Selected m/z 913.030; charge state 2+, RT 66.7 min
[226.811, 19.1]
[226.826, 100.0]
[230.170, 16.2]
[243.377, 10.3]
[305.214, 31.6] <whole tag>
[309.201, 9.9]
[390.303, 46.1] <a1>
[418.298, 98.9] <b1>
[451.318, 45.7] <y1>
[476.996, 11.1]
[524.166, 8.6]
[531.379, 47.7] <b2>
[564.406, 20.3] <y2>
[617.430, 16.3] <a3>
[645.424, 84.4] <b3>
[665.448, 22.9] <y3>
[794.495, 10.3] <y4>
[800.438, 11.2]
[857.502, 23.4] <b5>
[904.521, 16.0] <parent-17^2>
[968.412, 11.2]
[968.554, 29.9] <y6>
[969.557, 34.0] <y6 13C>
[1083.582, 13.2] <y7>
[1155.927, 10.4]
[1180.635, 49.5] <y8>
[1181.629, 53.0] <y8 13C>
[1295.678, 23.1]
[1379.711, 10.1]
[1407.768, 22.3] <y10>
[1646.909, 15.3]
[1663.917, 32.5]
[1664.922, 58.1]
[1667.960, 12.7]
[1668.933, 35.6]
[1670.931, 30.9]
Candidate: [TMTpro]-ILNPDSSETLK[TMTpro]
Confidence: confident, 99%
PTMs: a TMTpro tag on the N-terminus and a TMTpro tag on K11; Intensity explained: 61%; Protein: Putative potassium/proton antiporter (kef, Q6MKW0); Observed mass: 1824.045 Da; Residues whose order the peaks leave open: none

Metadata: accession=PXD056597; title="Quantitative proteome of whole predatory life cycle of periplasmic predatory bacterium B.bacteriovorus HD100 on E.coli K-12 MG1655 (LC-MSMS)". The origin of the sample is Bdellovibrio bacteriovorus HD100. Experimental condition: strain: HD100 and K-12 MG1655; material: cell pellet; genotype: wild type; medium: Ca/HEPES buffer. Digestion enzyme: trypsin. Note that the instrument was Orbitrap Fusion Lumos.